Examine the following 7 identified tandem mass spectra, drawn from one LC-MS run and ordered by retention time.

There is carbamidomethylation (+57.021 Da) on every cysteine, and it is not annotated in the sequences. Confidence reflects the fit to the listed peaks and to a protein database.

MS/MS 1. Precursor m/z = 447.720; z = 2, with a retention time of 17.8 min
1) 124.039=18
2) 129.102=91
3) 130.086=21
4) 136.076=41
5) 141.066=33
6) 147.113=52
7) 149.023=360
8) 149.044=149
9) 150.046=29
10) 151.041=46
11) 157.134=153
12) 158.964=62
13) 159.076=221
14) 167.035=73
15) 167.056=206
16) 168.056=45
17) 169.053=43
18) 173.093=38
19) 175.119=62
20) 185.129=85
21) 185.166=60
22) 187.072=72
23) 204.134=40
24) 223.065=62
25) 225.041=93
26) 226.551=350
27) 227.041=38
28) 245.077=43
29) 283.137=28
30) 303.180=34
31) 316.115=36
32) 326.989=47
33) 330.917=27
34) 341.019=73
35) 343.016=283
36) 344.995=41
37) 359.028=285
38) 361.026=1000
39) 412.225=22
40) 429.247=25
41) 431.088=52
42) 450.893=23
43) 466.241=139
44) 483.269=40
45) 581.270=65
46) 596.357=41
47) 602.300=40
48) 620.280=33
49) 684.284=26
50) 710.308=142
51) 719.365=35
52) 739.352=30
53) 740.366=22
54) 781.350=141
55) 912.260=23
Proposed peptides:
#1 LAEDYGAR (0.99)
Elemental formula: C38H59N11O14; Cleavages seen: 6 of 7
Annotation:
1) 124.039=18 [unknown]
2) 129.102=91 [unknown]
3) 130.086=21 [unknown]
4) 136.076=41 [immonium Y]
5) 141.066=33 [unknown]
6) 147.113=52 [unknown]
7) 149.023=360 [unknown]
8) 149.044=149 [unknown]
9) 150.046=29 [unknown]
10) 151.041=46 [unknown]
11) 157.134=153 [a2]
12) 158.964=62 [unknown]
13) 159.076=221 [unknown]
14) 167.035=73 [unknown]
15) 167.056=206 [unknown]
16) 168.056=45 [unknown]
17) 169.053=43 [unknown]
18) 173.093=38 [unknown]
19) 175.119=62 [y1]
20) 185.129=85 [b2]
21) 185.166=60 [unknown]
22) 187.072=72 [unknown]
23) 204.134=40 [unknown]
24) 223.065=62 [unknown]
25) 225.041=93 [unknown]
26) 226.551=350 [unknown]
27) 227.041=38 [unknown]
28) 245.077=43 [unknown]
29) 283.137=28 [unknown]
30) 303.180=34 [y3]
31) 316.115=36 [unknown]
32) 326.989=47 [unknown]
33) 330.917=27 [unknown]
34) 341.019=73 [unknown]
35) 343.016=283 [unknown]
36) 344.995=41 [unknown]
37) 359.028=285 [unknown]
38) 361.026=1000 [unknown]
39) 412.225=22 [unknown]
40) 429.247=25 [unknown]
41) 431.088=52 [unknown]
42) 450.893=23 [unknown]
43) 466.241=139 [y4]
44) 483.269=40 [unknown]
45) 581.270=65 [y5]
46) 596.357=41 [unknown]
47) 602.300=40 [unknown]
48) 620.280=33 [unknown]
49) 684.284=26 [unknown]
50) 710.308=142 [y6]
51) 719.365=35 [unknown]
52) 739.352=30 [unknown]
53) 740.366=22 [unknown]
54) 781.350=141 [y7]
55) 912.260=23 [unknown]

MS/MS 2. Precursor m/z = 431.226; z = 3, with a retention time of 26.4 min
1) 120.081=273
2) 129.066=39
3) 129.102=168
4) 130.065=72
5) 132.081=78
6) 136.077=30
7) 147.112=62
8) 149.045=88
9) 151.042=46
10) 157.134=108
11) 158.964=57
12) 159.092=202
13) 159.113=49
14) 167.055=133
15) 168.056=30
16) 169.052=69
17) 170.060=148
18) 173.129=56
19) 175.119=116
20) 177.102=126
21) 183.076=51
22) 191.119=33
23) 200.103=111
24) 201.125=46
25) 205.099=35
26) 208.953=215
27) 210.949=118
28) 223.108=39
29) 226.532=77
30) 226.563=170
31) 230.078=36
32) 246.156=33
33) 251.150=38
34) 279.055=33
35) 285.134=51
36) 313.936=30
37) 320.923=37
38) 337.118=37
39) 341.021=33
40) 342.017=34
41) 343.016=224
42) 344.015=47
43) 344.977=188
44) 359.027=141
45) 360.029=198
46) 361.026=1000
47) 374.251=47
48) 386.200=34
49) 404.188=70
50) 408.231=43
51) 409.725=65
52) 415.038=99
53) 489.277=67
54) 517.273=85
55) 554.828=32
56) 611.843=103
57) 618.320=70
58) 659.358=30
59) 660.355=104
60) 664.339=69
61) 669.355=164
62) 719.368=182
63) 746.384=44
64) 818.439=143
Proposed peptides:
#1 WSSIVTEDKAR (0.90)
Elemental formula: C56H90N16O19; Cleavages seen: 7 of 10; From protein: dihydroxy-acid dehydratase (FOMPIDRAFT_1021759, S8EMA7); Residues: 27-37
Annotation:
1) 120.081=273 [unknown]
2) 129.066=39 [unknown]
3) 129.102=168 [unknown]
4) 130.065=72 [unknown]
5) 132.081=78 [unknown]
6) 136.077=30 [unknown]
7) 147.112=62 [unknown]
8) 149.045=88 [unknown]
9) 151.042=46 [unknown]
10) 157.134=108 [unknown]
11) 158.964=57 [unknown]
12) 159.092=202 [immonium W]
13) 159.113=49 [unknown]
14) 167.055=133 [unknown]
15) 168.056=30 [unknown]
16) 169.052=69 [unknown]
17) 170.060=148 [unknown]
18) 173.129=56 [unknown]
19) 175.119=116 [y1]
20) 177.102=126 [unknown]
21) 183.076=51 [unknown]
22) 191.119=33 [unknown]
23) 200.103=111 [unknown]
24) 201.125=46 [unknown]
25) 205.099=35 [unknown]
26) 208.953=215 [unknown]
27) 210.949=118 [unknown]
28) 223.108=39 [unknown]
29) 226.532=77 [unknown]
30) 226.563=170 [unknown]
31) 230.078=36 [unknown]
32) 246.156=33 [y2]
33) 251.150=38 [unknown]
34) 279.055=33 [unknown]
35) 285.134=51 [unknown]
36) 313.936=30 [unknown]
37) 320.923=37 [unknown]
38) 337.118=37 [unknown]
39) 341.021=33 [unknown]
40) 342.017=34 [unknown]
41) 343.016=224 [unknown]
42) 344.015=47 [unknown]
43) 344.977=188 [unknown]
44) 359.027=141 [unknown]
45) 360.029=198 [unknown]
46) 361.026=1000 [unknown]
47) 374.251=47 [y3]
48) 386.200=34 [unknown]
49) 404.188=70 [unknown]
50) 408.231=43 [unknown]
51) 409.725=65 [y7++]
52) 415.038=99 [unknown]
53) 489.277=67 [y4]
54) 517.273=85 [unknown]
55) 554.828=32 [unknown]
56) 611.843=103 [unknown]
57) 618.320=70 [y5]
58) 659.358=30 [unknown]
59) 660.355=104 [unknown]
60) 664.339=69 [unknown]
61) 669.355=164 [unknown]
62) 719.368=182 [y6]
63) 746.384=44 [unknown]
64) 818.439=143 [y7]

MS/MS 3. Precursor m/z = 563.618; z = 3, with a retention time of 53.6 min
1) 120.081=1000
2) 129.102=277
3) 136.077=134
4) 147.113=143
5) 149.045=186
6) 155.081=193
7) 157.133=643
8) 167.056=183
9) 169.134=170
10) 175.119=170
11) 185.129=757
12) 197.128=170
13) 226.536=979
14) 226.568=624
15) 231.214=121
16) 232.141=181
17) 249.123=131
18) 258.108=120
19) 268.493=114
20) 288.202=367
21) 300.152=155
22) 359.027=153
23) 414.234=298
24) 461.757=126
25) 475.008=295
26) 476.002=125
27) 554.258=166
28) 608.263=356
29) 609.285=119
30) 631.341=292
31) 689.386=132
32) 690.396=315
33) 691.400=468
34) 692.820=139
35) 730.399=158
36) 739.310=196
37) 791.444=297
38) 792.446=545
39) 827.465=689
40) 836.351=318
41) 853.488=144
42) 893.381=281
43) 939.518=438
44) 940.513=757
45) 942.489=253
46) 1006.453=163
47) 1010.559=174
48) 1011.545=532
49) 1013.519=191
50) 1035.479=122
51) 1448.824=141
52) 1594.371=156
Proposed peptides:
#1 GKGVNVQLGPMMNMGR (0.90)
Elemental formula: C69H121N23O20S3; Cleavages seen: 7 of 15; From protein: beta-glucosidase (FOMPIDRAFT_1131187, S8DS52); Residues: 329-344
Annotation:
1) 120.081=1000 [unknown]
2) 129.102=277 [unknown]
3) 136.077=134 [unknown]
4) 147.113=143 [unknown]
5) 149.045=186 [unknown]
6) 155.081=193 [unknown]
7) 157.133=643 [unknown]
8) 167.056=183 [unknown]
9) 169.134=170 [unknown]
10) 175.119=170 [y1]
11) 185.129=757 [unknown]
12) 197.128=170 [unknown]
13) 226.536=979 [unknown]
14) 226.568=624 [unknown]
15) 231.214=121 [unknown]
16) 232.141=181 [y2]
17) 249.123=131 [unknown]
18) 258.108=120 [unknown]
19) 268.493=114 [unknown]
20) 288.202=367 [unknown]
21) 300.152=155 [unknown]
22) 359.027=153 [unknown]
23) 414.234=298 [unknown]
24) 461.757=126 [unknown]
25) 475.008=295 [unknown]
26) 476.002=125 [unknown]
27) 554.258=166 [unknown]
28) 608.263=356 [y5]
29) 609.285=119 [unknown]
30) 631.341=292 [unknown]
31) 689.386=132 [unknown]
32) 690.396=315 [unknown]
33) 691.400=468 [unknown]
34) 692.820=139 [unknown]
35) 730.399=158 [unknown]
36) 739.310=196 [y6]
37) 791.444=297 [unknown]
38) 792.446=545 [unknown]
39) 827.465=689 [unknown]
40) 836.351=318 [y7]
41) 853.488=144 [b9]
42) 893.381=281 [y8]
43) 939.518=438 [unknown]
44) 940.513=757 [unknown]
45) 942.489=253 [unknown]
46) 1006.453=163 [y9]
47) 1010.559=174 [unknown]
48) 1011.545=532 [unknown]
49) 1013.519=191 [unknown]
50) 1035.479=122 [unknown]
51) 1448.824=141 [unknown]
52) 1594.371=156 [unknown]

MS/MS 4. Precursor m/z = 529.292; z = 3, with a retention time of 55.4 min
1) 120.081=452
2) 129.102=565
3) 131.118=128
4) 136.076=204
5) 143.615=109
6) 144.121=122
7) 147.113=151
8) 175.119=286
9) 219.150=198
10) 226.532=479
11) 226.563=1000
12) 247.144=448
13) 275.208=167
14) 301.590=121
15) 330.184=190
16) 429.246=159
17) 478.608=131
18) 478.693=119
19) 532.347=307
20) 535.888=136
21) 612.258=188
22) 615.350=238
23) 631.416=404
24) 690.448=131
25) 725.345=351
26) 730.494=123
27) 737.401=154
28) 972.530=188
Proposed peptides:
#1 LPDAGVGDMVVASVKK (0.90)
Elemental formula: C69H120N18O22S; Cleavages seen: 5 of 15
Annotation:
1) 120.081=452 [unknown]
2) 129.102=565 [y1-H2O]
3) 131.118=128 [unknown]
4) 136.076=204 [unknown]
5) 143.615=109 [unknown]
6) 144.121=122 [unknown]
7) 147.113=151 [y1]
8) 175.119=286 [unknown]
9) 219.150=198 [unknown]
10) 226.532=479 [unknown]
11) 226.563=1000 [unknown]
12) 247.144=448 [unknown]
13) 275.208=167 [y2]
14) 301.590=121 [unknown]
15) 330.184=190 [internal MVV]
16) 429.246=159 [unknown]
17) 478.608=131 [unknown]
18) 478.693=119 [unknown]
19) 532.347=307 [y5]
20) 535.888=136 [unknown]
21) 612.258=188 [unknown]
22) 615.350=238 [unknown]
23) 631.416=404 [y6]
24) 690.448=131 [unknown]
25) 725.345=351 [b8]
26) 730.494=123 [unknown]
27) 737.401=154 [unknown]
28) 972.530=188 [unknown]

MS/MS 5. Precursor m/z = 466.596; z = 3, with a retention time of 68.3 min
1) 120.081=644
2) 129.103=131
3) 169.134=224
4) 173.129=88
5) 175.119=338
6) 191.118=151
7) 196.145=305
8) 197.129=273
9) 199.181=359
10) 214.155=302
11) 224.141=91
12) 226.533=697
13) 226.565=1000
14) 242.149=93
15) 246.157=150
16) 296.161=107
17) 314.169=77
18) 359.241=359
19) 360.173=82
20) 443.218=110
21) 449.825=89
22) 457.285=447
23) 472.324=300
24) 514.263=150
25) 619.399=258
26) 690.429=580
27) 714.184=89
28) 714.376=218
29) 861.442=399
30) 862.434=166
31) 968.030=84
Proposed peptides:
#1 LLNPVFSIAHMR (0.99)
Elemental formula: C64H104N18O15S; Cleavages seen: 6 of 11
Annotation:
1) 120.081=644 [immonium F]
2) 129.103=131 [unknown]
3) 169.134=224 [unknown]
4) 173.129=88 [unknown]
5) 175.119=338 [y1]
6) 191.118=151 [unknown]
7) 196.145=305 [unknown]
8) 197.129=273 [unknown]
9) 199.181=359 [a2]
10) 214.155=302 [unknown]
11) 224.141=91 [unknown]
12) 226.533=697 [unknown]
13) 226.565=1000 [unknown]
14) 242.149=93 [unknown]
15) 246.157=150 [unknown]
16) 296.161=107 [unknown]
17) 314.169=77 [y5++]
18) 359.241=359 [unknown]
19) 360.173=82 [unknown]
20) 443.218=110 [y3]
21) 449.825=89 [unknown]
22) 457.285=447 [unknown]
23) 472.324=300 [unknown]
24) 514.263=150 [y4]
25) 619.399=258 [unknown]
26) 690.429=580 [unknown]
27) 714.184=89 [unknown]
28) 714.376=218 [y6]
29) 861.442=399 [y7]
30) 862.434=166 [unknown]
31) 968.030=84 [unknown]

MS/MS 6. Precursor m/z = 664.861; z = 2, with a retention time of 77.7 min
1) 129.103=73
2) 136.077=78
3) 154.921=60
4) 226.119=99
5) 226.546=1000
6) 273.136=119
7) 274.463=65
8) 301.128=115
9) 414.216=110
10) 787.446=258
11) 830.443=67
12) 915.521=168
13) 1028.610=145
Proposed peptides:
#1 NWLQPTLAVMR (0.90)
Elemental formula: C60H97N17O15S; Cleavages seen: 3 of 10; From protein: J domain-containing protein (FOMPIDRAFT_1163660, S8E3M0); Residues: 354-364
Annotation:
1) 129.103=73 [unknown]
2) 136.077=78 [unknown]
3) 154.921=60 [unknown]
4) 226.119=99 [unknown]
5) 226.546=1000 [unknown]
6) 273.136=119 [a2]
7) 274.463=65 [unknown]
8) 301.128=115 [b2]
9) 414.216=110 [b3]
10) 787.446=258 [y7]
11) 830.443=67 [unknown]
12) 915.521=168 [y8]
13) 1028.610=145 [y9]

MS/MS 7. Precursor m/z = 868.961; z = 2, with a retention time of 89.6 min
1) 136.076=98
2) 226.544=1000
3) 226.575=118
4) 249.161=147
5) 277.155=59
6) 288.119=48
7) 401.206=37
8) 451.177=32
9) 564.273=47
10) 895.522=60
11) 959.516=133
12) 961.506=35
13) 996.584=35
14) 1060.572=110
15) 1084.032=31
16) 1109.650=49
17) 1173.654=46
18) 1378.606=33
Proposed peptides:
#1 YITDAITPAEALAM[Oxidation]LK (0.90)
Elemental formula: C78H129N17O25S; Cleavages seen: 4 of 15; From protein: L-fuconate dehydratase (FOMPIDRAFT_1056027, S8DII5); Residues: 151-166
Annotation:
1) 136.076=98 [immonium Y]
2) 226.544=1000 [unknown]
3) 226.575=118 [unknown]
4) 249.161=147 [a2]
5) 277.155=59 [b2]
6) 288.119=48 [internal TDA]
7) 401.206=37 [internal ITDA]
8) 451.177=32 [unknown]
9) 564.273=47 [unknown]
10) 895.522=60 [y9-CH4SO]
11) 959.516=133 [y9]
12) 961.506=35 [unknown]
13) 996.584=35 [unknown]
14) 1060.572=110 [y10]
15) 1084.032=31 [unknown]
16) 1109.650=49 [y11-CH4SO]
17) 1173.654=46 [y11]
18) 1378.606=33 [unknown]

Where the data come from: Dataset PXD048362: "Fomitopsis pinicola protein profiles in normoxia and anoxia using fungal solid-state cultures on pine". The sample under study is from Fomitopsis pinicola. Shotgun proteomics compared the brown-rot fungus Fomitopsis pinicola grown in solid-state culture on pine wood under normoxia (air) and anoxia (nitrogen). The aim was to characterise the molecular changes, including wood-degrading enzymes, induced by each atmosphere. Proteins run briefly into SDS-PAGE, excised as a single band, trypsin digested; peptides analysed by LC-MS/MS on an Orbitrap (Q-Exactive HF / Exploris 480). For digestion, trypsin was used. Acquired on Orbitrap Exploris 480.